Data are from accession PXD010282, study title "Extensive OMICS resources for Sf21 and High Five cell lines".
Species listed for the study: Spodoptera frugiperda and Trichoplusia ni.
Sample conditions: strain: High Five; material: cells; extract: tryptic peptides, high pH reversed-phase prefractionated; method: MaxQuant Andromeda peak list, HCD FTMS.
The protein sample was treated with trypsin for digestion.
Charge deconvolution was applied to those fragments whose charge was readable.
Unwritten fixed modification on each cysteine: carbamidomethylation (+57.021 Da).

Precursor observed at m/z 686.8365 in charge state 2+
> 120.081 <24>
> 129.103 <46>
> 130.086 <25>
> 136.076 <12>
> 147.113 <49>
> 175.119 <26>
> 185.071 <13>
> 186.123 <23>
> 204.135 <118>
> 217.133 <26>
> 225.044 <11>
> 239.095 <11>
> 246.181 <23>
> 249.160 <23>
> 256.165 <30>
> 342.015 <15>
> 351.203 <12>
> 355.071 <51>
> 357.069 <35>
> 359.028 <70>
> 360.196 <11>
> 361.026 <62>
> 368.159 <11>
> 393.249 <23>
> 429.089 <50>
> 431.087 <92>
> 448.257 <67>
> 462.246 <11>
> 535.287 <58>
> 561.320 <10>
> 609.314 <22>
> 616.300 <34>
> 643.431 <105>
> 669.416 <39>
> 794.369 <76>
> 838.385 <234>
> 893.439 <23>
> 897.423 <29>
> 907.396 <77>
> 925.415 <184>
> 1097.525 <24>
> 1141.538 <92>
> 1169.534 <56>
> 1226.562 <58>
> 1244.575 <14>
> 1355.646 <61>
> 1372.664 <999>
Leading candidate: RFSAFGGDSPFGK 99%
Modified residues: none; Molecular formula: C63H89N17O18; Calculated mass: 1371.6571 Da; Cleavages seen: 7 of 12; Order not shown by the fragments: R1-A4, G6-D8
Explained peaks: precursor 1372.664, b8 838.385, b9 925.415, y2 204.135, a11 1141.538, y4 448.257, y5 535.287, b12 1226.562, b11 1169.534, y1 147.113, y1-H2O 129.103, a9 897.423, y1-NH3 130.086, F immonium 120.081, y2-H2O 186.123, b5 609.314, y3 351.203, b4 462.246